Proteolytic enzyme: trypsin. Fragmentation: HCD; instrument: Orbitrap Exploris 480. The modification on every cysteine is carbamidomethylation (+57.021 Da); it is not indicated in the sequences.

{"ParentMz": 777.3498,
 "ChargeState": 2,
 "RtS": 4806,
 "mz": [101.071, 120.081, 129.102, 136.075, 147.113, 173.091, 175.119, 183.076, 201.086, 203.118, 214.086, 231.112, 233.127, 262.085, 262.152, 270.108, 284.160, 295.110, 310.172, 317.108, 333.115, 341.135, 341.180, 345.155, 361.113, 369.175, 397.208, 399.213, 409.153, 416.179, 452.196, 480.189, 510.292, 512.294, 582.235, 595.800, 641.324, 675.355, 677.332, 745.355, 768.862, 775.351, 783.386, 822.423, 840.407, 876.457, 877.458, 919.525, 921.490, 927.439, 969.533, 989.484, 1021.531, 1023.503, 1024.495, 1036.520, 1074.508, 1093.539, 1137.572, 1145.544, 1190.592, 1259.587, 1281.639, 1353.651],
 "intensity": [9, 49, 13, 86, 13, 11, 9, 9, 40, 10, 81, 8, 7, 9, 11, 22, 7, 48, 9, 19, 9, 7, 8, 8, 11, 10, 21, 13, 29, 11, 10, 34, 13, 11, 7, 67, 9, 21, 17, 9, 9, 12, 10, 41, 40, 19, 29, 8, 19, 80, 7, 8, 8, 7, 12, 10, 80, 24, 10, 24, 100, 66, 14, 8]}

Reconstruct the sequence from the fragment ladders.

A neutral mass of 1552.685 Da follows from the precursor at m/z 777.3498 with charge 2+.

From the C-terminus, the y series, with water plus one proton (19.018) as its origin:
y1 147.113: +128.095 = K
y2 310.172: +163.059 = Y
y3 397.208: +87.036 = S
y4 510.292: +113.084 = L/I
y ion 783.386: +273.094 = a gap consistent with S + W
y ion 840.407: +57.021 = G
y ion 927.439: +87.032 = S
y ion 1074.508: +147.069 = F
y ion 1145.544: +71.036 = A
y ion 1259.587: +114.043 = N
Last y ion to whole peptide (MH+): 294.11 = a gap consistent with F + M(+15.99), or M + Y

Take a proton (1.007) as the start and read the b series from the N-terminus:
b2 295.110: +294.103 = a gap consistent with F + M(+15.99), or M + Y
b3 409.153: +114.043 = N
b4 480.189: +71.036 = A

Sequence with mass gaps: (294.103 Da)NAFSG(273.094 Da)LSYK. Leu and Ile weigh the same, so both are written L.

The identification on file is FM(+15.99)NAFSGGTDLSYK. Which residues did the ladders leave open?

- FM(+15.99): calculated 294.104, observed 294.103
- GTD: calculated 273.096, observed 273.094
Peptide mass: 1552.687 Da (calculated).

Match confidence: 99%
Fragment assignments: 120.081 -> immonium F | 129.102 -> y1-H2O | 136.075 -> immonium Y | 147.113 -> y1 | 231.112 -> b2-CH4SO | 262.085 -> internal-M(+15.99)N | 295.110 -> b2 | 310.172 -> y2 | 345.155 -> b3-CH4SO | 397.208 -> y3 | 409.153 -> b3 | 452.196 -> a4 | 480.189 -> b4 | 510.292 -> y4 | 745.355 -> parent-CH4SO++ | 783.386 -> y7 | 840.407 -> y8 | 927.439 -> y9 | 1074.508 -> y10 | 1145.544 -> y11 | 1259.587 -> y12